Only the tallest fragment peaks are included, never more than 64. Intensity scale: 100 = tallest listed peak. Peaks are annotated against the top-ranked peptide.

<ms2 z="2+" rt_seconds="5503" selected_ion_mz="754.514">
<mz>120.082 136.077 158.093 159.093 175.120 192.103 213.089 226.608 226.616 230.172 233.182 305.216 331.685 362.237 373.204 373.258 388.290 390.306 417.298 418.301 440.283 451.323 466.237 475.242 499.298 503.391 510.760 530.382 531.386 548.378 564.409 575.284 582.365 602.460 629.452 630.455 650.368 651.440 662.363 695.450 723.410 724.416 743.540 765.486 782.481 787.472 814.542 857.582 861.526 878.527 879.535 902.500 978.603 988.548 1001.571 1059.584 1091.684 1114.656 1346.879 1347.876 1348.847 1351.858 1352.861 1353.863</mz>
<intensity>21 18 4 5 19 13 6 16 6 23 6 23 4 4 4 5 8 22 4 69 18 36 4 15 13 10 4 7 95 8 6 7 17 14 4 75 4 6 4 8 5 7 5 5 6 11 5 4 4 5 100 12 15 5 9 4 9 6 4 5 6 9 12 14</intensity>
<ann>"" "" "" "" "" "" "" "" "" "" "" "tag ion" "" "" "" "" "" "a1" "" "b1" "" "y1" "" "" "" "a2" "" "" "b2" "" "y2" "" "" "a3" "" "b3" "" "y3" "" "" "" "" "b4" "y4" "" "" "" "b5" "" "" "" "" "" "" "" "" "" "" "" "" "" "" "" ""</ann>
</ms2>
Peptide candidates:
#1 [+304.2071]-LIVLNSLK[+304.2071] - 0.50
#2 [+304.2071]-LLVLNSLK[+304.2071] - 0.50
Leucine and isoleucine cannot be told apart here.
Observed mass: 1507.013 Da
Another precursor seems to contribute: [+304.2071]-LLVPSLMK[+304.2071] (2+, m/z 755.00): 582.37 = y2, 695.45 = y3, 782.48 = y4, 814.54 = b5, 879.54 = y5, 978.60 = y6, 1091.68 = y7

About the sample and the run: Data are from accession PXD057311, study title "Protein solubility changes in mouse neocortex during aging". Source organism: Mus musculus. Neocortex tissue fractions run on short gels, in-gel trypsin digestion, TMT 18-plex labelling, pooling, basic pH reverse phase fractionation, nano C18 LC-MS/MS (90 min gradient) in data-dependent HCD mode on an Orbitrap. Sample details: run type: fraction series; material: neocortex; fraction: basic pH fraction 54. The digest was prepared with trypsin. Spectra were acquired by HCD fragmentation; the instrument was Orbitrap Exploris 480.